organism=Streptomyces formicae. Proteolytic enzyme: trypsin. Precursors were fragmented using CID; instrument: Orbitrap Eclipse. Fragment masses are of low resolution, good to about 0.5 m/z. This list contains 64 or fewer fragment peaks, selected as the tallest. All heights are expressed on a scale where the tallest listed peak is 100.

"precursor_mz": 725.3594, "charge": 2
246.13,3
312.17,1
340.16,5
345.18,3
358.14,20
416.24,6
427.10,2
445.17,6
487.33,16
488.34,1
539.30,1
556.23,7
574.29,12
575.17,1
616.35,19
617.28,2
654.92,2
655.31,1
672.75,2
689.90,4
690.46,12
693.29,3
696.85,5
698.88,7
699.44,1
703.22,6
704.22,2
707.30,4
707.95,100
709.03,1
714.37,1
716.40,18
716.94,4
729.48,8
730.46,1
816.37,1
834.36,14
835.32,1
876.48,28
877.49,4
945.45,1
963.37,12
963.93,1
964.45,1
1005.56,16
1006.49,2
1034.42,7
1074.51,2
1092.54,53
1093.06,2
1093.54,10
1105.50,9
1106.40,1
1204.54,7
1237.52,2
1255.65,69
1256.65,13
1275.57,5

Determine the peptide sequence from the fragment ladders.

Precursor record: m/z 725.3594 | charge 2+ | neutral mass 1448.704 Da.

Series: y; read from: C-terminus; start: water plus a proton (19.018):
y2 246.13: +227.11 = a mass that would fit A + R, or L/I + N, or Q + V
y3 345.18: +99.05 = V
y4 416.24: +71.06 = A
y5 487.33: +71.09 = A
y6 616.35: +129.02 = E
y7 729.48: +113.13 = L/I
y8 876.48: +147.00 = F
y9 1005.56: +129.08 = E
y10 1092.54: +86.98 = S
y11 1255.65: +163.11 = Y
From the final y ion to the full peptide (MH+): 194.06 = a mass that would fit G + H, or P + P

b series read N-terminus first; origin at a proton (1.007):
b? 358.14: +357.13 = an unresolved gap
b? 445.17: +87.03 = S
b? 574.29: +129.12 = E
b? 834.36: +260.07 = a mass that would fit E + M, or F + L/I, or L/I + M(+15.99), or P + Y
b? 963.37: +129.01 = E
b? 1034.42: +71.05 = A
b? 1105.50: +71.08 = A
b? 1204.54: +99.04 = V
b? 1275.57: +71.03 = A
Last b ion to MH+ minus water: 156.13 = R

These singly charged ions give only part of the sequence: (194.06 Da)YSEFLEAAVAR. Each L may be isoleucine.

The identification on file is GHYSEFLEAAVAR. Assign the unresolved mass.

194.06 Da is GH, whose residues add up to 194.080.
Peptide mass: 1448.705 Da (calculated).

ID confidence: 0.99
Annotated peaks:
246.13: y2
340.16: b3-H2O
345.18: y3
358.14: b3
416.24: y4
445.17: b4
487.33: y5
488.34: y5 M+1
556.23: b5-H2O
574.29: b5
575.17: b5 M+1
616.35: y6
617.28: y6 M+1
693.29: a6
696.85: y12²⁺
703.22: b6-H2O
704.22: b6-H2O M+1
716.40: parent-H2O²⁺
729.48: y7
730.46: y7 M+1
816.37: b7-H2O
834.36: b7
835.32: b7 M+1
876.48: y8
877.49: y8 M+1
963.37: b8
1005.56: y9
1034.42: b9
1092.54: y10
1105.50: b10
1106.40: b10 M+1
1204.54: b11
1237.52: y11-H2O
1255.65: y11
1256.65: y11 M+1
1275.57: b12